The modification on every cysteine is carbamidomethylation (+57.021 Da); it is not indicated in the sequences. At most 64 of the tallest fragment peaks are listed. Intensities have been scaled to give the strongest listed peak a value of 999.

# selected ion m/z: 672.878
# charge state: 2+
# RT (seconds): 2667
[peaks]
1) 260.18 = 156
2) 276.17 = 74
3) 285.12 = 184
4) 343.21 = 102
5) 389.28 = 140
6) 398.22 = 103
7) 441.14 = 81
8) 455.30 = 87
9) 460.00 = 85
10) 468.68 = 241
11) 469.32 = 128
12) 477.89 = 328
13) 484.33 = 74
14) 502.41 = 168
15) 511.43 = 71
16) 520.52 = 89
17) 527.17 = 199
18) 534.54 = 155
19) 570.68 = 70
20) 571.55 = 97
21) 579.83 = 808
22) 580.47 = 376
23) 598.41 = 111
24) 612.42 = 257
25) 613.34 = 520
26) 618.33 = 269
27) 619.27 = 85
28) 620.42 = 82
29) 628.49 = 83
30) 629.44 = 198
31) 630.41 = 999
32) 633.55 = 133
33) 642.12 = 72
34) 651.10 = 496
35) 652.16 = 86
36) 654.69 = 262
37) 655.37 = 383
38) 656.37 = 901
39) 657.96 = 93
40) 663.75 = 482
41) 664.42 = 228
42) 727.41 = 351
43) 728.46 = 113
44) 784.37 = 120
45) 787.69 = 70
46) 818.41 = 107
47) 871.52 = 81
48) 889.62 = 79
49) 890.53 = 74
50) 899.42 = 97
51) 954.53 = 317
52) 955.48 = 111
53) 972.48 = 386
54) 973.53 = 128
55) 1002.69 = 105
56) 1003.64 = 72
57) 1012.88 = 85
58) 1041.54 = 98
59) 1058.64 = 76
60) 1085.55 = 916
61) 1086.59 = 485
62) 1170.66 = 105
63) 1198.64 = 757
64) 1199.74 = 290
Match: ADRIAAEGSTLIK
Reliability: 99%
Molecular formula: C57H101N17O20; Intensity explained: 45%; Bond coverage: 10 of 12; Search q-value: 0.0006; Source protein: Elongation factor Ts (tsf, P80700); Residues: 52-64; Protein's organism: Bacillus subtilis; Measured neutral mass: 1343.741 Da; Order taken from the database: A1-D2, S9-T10
Labelled peaks:
260.18	y2
343.21	b3
527.17	b5
579.83	y11 2+
598.41	b6
618.33	y6
619.27	y6 13C
663.75	prec-H2O 2+
727.41	b7
728.46	b7 13C
784.37	b8
818.41	y8
871.52	b9 or y9-H2O
889.62	y9
954.53	b10-H2O
972.48	b10
973.53	b10 13C
1002.69	y10
1003.64	y10 13C
1085.55	b11
1086.59	b11 13C
1170.66	a12
1198.64	b12
1199.74	b12 13C

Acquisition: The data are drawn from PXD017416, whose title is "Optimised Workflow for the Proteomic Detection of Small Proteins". The sample was sourced from Bacillus subtilis subsp. subtilis str. 168. Sample conditions: strain: 168 trp+; material: cells; extract: Lys-C digest; method: LTQ Orbitrap Elite, CID. For these spectra the fragmentation method was CID. Fragment m/z values are accurate only to about 0.5.